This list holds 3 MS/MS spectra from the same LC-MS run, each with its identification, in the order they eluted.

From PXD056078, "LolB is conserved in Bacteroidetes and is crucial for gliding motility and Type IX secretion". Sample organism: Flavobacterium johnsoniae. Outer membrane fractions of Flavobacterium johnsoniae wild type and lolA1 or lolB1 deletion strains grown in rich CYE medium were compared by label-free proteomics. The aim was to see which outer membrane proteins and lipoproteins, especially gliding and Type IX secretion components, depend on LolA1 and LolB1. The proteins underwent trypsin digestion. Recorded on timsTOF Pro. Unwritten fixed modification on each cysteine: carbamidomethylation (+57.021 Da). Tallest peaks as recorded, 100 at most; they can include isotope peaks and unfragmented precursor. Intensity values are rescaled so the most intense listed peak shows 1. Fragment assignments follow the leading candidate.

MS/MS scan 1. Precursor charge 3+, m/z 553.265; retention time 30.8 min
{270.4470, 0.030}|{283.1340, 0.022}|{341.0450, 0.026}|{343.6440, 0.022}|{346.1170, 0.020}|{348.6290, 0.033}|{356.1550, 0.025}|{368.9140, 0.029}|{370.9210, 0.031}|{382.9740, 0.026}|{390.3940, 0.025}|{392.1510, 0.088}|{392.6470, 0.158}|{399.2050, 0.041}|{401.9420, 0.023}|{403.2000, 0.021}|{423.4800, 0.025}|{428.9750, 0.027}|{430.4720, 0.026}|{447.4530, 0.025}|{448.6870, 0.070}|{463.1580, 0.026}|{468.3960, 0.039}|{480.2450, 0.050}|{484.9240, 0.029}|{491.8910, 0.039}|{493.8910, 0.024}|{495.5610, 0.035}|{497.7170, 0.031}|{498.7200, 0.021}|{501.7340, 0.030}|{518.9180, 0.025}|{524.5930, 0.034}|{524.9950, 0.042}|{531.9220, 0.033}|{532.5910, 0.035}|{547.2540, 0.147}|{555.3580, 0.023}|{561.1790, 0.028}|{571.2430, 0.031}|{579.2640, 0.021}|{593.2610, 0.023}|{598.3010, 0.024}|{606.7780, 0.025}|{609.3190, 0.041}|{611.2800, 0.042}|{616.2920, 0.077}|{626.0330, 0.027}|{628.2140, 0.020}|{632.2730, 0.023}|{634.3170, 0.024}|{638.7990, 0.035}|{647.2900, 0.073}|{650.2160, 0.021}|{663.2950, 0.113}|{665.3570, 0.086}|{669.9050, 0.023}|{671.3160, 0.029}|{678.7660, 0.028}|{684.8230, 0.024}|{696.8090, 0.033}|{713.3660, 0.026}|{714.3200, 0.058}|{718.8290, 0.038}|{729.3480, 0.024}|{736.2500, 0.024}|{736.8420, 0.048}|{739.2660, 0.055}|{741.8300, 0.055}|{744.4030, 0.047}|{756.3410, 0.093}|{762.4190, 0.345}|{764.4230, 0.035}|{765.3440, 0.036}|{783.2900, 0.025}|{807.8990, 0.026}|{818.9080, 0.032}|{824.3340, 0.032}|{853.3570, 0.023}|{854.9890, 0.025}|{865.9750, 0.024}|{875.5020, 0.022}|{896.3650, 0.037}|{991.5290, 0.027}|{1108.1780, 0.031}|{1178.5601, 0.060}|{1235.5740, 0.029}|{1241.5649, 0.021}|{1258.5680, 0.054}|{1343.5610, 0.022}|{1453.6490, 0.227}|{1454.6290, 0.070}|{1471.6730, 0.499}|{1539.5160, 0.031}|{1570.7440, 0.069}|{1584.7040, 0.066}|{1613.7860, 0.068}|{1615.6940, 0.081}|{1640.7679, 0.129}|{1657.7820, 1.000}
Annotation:
283.1340: b3-H2O
480.2450: y4
547.2540: parent-H2O^3+
579.2640: y10^2+
647.2900: b12^2+
665.3570: y6
744.4030: y7-H2O
756.3410: b14^2+
762.4190: y7
783.2900: b7
875.5020: y8
896.3650: b8
1178.5601: b11
1241.5649: y11-NH3
1258.5680: y11
1453.6490: y13-H2O
1454.6290: y13-NH3
1471.6730: y13
1570.7440: y14
1657.7820: parent
Call: SVNVTEDLPGKDFAK, carrying a potassium ion in place of a proton (+37.956 Da) at an undetermined site
How sure: good, 90%
Competing matches: none close
Organism: Flavobacterium johnsoniae

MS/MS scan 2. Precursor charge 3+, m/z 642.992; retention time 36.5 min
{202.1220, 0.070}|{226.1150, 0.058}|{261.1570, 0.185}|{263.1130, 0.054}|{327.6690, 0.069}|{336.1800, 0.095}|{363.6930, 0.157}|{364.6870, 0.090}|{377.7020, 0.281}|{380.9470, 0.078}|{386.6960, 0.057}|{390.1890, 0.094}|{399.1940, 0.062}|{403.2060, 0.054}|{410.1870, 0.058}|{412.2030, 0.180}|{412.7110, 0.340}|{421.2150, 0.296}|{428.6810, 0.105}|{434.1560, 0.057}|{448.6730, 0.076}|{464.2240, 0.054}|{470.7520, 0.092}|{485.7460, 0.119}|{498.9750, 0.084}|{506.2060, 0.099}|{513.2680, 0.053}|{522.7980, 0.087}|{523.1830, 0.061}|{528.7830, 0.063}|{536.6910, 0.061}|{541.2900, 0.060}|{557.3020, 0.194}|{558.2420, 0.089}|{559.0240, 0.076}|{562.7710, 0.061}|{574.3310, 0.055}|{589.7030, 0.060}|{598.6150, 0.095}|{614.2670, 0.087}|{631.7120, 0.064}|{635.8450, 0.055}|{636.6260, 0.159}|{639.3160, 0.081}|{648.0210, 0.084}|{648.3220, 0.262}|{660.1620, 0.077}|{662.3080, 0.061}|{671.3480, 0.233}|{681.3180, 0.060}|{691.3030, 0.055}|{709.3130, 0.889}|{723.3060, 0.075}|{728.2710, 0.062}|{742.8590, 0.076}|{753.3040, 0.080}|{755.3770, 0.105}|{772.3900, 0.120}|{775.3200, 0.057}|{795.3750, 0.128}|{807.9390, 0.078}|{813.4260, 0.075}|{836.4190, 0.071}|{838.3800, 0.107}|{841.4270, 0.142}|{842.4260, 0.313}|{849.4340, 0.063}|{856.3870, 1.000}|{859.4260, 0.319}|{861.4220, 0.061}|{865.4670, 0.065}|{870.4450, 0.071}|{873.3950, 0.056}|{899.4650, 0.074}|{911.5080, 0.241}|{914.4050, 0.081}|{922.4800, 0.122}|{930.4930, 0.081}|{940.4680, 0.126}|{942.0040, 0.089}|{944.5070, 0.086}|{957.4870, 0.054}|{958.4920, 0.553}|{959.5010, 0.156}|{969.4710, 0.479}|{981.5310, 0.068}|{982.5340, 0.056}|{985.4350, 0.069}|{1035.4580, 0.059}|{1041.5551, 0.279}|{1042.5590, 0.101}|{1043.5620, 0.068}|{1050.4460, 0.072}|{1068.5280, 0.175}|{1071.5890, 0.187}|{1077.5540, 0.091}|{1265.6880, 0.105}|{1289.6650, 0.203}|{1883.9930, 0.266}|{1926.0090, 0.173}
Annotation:
261.1570: y2
327.6690: b6-NH3^2+
336.1800: b6^2+
377.7020: b7-H2O^2+
386.6960: b7^2+
421.2150: b8-H2O^2+
470.7520: b9-H2O^2+
557.3020: b5
671.3480: b6
691.3030: y6-H2O
709.3130: y6
755.3770: b7-NH3
772.3900: b7
838.3800: y7-H2O
841.4270: b8-H2O
856.3870: y7
859.4260: b8
930.4930: a9
940.4680: b9-H2O
958.4920: b9
959.5010: b9 isotope
969.4710: y8
1068.5280: y9
1071.5890: b10
Call: RGELTNTSVIFN(+0.98)GFENK
How sure: good, 95%
Competing matches: none close
Intensity explained: 45%; Organism: Flavobacterium johnsoniae

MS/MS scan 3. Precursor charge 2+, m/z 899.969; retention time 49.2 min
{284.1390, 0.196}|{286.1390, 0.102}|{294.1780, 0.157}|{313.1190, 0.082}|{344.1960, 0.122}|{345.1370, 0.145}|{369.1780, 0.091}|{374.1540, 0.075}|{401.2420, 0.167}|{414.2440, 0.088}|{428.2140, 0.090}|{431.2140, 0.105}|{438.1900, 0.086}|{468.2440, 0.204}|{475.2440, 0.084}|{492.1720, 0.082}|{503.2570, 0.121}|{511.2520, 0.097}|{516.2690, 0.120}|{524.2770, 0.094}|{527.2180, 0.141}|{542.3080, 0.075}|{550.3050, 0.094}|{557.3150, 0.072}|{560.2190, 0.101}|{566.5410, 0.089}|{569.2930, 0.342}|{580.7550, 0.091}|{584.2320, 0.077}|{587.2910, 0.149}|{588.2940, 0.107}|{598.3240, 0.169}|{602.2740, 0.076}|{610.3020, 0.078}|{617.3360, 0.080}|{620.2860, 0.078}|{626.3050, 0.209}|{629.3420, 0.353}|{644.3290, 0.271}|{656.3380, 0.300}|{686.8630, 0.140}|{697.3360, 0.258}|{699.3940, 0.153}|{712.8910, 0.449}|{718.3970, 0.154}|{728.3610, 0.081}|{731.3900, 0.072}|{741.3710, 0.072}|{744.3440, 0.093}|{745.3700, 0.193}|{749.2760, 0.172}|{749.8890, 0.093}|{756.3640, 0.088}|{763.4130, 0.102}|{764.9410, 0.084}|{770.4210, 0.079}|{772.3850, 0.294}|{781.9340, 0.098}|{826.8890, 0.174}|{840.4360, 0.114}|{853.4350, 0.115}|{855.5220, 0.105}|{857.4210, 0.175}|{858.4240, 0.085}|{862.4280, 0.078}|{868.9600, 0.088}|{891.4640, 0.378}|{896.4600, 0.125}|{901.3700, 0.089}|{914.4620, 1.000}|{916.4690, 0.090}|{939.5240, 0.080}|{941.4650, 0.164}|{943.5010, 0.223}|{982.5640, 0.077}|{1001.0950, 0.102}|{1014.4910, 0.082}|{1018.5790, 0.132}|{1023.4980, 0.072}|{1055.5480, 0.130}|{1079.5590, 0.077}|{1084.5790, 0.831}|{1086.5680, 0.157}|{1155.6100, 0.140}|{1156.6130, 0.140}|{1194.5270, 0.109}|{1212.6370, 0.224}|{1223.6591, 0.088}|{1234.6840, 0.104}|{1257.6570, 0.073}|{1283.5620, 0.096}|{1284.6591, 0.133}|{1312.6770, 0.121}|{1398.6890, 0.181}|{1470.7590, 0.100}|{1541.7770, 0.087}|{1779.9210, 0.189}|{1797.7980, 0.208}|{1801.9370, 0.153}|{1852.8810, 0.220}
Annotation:
286.1390: VDA internal
294.1780: y2
401.2420: b4
516.2690: b5
524.2770: y4-H2O
542.3080: y4
569.2930: b6-H2O
626.3050: b7-H2O
629.3420: y5
644.3290: b7
744.3440: y6
772.3850: b9
840.4360: y17-H2O^2+
891.4640: parent-NH3^2+
896.4600: y8-H2O
914.4620: y8
1084.5790: y10
1155.6100: y11
1156.6130: y11 isotope
1212.6370: y12
1257.6570: b14
1398.6890: y14
Call: TSIVDAGAGIGLN(+0.98)STFFK
How sure: firm, 98%
Competing matches: none close
Intensity explained: 36%; Organism: Flavobacterium johnsoniae